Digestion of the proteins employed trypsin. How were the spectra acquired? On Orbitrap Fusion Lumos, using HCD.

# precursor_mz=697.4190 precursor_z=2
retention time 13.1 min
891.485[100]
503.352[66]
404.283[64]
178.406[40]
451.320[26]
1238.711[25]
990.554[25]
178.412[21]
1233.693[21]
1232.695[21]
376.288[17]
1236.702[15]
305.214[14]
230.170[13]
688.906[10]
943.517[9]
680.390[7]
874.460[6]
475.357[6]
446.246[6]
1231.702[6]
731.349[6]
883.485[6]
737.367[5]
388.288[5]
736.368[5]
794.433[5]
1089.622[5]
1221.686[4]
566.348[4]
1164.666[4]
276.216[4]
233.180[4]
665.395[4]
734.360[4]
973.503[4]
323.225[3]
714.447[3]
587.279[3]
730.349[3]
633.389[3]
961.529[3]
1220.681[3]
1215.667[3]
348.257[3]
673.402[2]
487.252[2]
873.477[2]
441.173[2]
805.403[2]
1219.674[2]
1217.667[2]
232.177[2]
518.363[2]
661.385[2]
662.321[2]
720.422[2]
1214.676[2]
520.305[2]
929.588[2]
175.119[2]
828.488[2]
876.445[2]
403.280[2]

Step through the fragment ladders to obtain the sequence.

A precursor at m/z 697.4190 with charge 2+ means a neutral mass of 1392.823 Da.

y ions read from the C-terminal end; the starting point is water plus a proton (19.018):
y1 451.320: +432.302 = K(+304.21)
y2 566.348: +115.028 = D
y3 680.390: +114.042 = N
y4 794.433: +114.043 = N
y5 891.485: +97.052 = P
y6 990.554: +99.069 = V
The whole peptide (MH+) lies 403.28 above the last y ion, matching V with the terminal +304.21

From the N-terminus, the b series, with one proton (1.007) as its origin:
b1 404.283: +403.276 = V with the terminal +304.21
b2 503.352: +99.069 = V
b4 714.447: +211.095 = a mass that would fit N + P
b5 828.488: +114.041 = N
b6 943.517: +115.029 = D
Final b -> MH+ less water: 432.30 = K(+304.21)

Peptide matched to the spectrum: [+304.2071]-VVPNNDK[+304.2071], computed mass 1392.822 Da.

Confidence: near certain
Interpreted peaks:
* 451.320 = y1
* 566.348 = y2
* 680.390 = y3
* 794.433 = y4
* 891.485 = y5
* 446.246 = y5²⁺
* 990.554 = y6
* 404.283 = b1
* 503.352 = b2
* 714.447 = b4
* 828.488 = b5
* 943.517 = b6
* 873.477 = y5-H2O
* 874.460 = y5-NH3
* 376.288 = a1
* 475.357 = a2
* 688.906 = precursor-NH3²⁺
* 441.173 = internal PNND
* 305.214 = tag ion